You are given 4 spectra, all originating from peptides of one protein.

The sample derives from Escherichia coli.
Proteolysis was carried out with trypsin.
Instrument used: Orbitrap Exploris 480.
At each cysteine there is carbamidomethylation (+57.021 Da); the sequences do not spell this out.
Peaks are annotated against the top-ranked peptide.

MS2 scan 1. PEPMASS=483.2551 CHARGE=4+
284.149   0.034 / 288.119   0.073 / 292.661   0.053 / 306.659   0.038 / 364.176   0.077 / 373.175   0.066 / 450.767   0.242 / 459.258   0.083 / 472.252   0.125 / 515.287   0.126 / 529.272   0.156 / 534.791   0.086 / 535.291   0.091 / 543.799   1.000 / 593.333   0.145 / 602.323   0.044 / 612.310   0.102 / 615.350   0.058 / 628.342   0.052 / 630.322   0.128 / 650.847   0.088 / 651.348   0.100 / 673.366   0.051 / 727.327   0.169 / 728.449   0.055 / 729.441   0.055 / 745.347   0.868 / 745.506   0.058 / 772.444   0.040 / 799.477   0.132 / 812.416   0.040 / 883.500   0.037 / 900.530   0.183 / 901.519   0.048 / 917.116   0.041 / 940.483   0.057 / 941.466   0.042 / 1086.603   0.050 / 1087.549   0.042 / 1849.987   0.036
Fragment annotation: {"y4": 459.26, "y5": 615.35, "y6": 728.45, "y7": 799.48, "y8": 900.53, "y8^2+": 450.77, "y9^2+": 515.29, "y10": 1086.60, "y10^2+": 543.80, "y11^2+": 593.33, "y12^2+": 650.85, "b4": 472.25, "b5": 529.27, "b6": 630.32, "b7": 745.35, "b7^2+": 373.18, "y8-NH3": 883.50, "y10-H2O^2+": 534.79, "y10-NH3^2+": 535.29, "b6-H2O": 612.31, "b6-H2O^2+": 306.66, "b7-H2O": 727.33, "b7-H2O^2+": 364.18, "a6": 602.32, "GET internal": 288.12, "y12^2+ isotope": 651.35}
Assignment: SRLDGTDVGETALRPSQK [99%]

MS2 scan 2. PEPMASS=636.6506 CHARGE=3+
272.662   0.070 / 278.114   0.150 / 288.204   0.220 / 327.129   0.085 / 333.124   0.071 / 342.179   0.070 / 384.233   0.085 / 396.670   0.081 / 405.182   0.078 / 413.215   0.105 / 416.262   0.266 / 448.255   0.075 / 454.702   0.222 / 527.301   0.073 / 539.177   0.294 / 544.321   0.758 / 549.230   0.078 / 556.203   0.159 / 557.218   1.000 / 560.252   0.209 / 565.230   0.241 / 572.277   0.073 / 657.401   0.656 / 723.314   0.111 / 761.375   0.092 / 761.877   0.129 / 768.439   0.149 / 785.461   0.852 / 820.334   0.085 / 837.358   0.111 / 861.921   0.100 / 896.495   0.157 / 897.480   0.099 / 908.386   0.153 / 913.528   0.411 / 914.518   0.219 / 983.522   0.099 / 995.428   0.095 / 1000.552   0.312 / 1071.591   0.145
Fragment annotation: {"y2": 288.20, "y3": 416.26, "y4": 544.32, "y4^2+": 272.66, "y5": 657.40, "y6": 785.46, "y7": 913.53, "y8": 1000.55, "y9": 1071.59, "b3": 342.18, "b4": 413.22, "b5": 560.25, "b6": 723.31, "b7": 837.36, "b8": 908.39, "b9": 995.43, "y4-NH3": 527.30, "y6-NH3": 768.44, "y7-NH3": 896.50, "y8-NH3": 983.52, "b7-NH3": 820.33, "YN internal": 278.11, "NAM(+15.99) internal": 333.12}
Assignment: VQNAM(+15.99)YNASQQLQQIR [99%]

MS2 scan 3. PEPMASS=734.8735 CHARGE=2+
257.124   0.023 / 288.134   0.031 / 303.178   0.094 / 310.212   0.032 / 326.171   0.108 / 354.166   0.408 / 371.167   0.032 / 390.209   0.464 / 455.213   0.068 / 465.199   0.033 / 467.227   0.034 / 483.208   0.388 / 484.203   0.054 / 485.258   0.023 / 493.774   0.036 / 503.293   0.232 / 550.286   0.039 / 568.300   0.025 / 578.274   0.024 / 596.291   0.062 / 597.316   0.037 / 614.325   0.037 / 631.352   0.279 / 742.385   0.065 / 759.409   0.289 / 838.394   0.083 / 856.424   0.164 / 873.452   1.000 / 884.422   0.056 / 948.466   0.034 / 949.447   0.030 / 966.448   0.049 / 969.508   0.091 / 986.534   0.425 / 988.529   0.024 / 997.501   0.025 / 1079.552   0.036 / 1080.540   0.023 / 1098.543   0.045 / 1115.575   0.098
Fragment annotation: {"y2": 303.18, "y3": 390.21, "y4": 503.29, "y5": 631.35, "y6": 759.41, "y7": 873.45, "y8": 986.53, "y8^2+": 493.77, "y9": 1115.58, "b3": 354.17, "b4": 483.21, "b5": 596.29, "b7": 838.39, "b8": 966.45, "y5-NH3": 614.33, "y6-NH3": 742.39, "y7-NH3": 856.42, "y8-NH3": 969.51, "y8-NH3^2+": 485.26, "y9-NH3": 1098.54, "b4-H2O": 465.20, "a3": 326.17, "a4": 455.21, "a5": 568.30, "QQ internal": 257.12, "NQQ internal": 371.17}
Assignment: (-17.03)-QELEINQQLSQR [99%]

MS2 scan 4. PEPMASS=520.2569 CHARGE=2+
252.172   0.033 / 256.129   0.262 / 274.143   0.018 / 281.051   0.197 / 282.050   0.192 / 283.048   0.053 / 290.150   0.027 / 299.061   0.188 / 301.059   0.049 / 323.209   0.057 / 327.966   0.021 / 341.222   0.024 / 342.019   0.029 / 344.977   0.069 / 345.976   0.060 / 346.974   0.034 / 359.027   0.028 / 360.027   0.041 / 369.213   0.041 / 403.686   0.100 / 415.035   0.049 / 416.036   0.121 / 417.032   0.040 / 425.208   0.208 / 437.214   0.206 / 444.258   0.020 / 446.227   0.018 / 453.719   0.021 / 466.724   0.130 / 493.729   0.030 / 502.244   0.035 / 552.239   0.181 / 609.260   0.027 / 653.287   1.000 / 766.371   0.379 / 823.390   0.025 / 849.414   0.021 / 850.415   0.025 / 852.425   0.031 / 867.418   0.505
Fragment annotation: {"y3": 437.21, "y4": 552.24, "y5": 653.29, "y6": 766.37, "y7": 867.42, "b3": 274.14, "y7-H2O": 849.41, "y7-H2O^2+": 425.21, "b3-H2O": 256.13, "b4-H2O": 369.21}
Assignment: ATTITDFDR [99%]

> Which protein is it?
Mechanosensitive channel MscK (mscK, P77338).

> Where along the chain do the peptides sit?
VQNAMYNASQQLQQIR (168-183), SRLDGTDVGETALRPSQK (184-201), QELEINQQLSQR (289-300), ATTITDFDR (968-976).

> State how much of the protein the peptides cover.
Residues covered: 55; residues in the protein: 1120; coverage: 5%.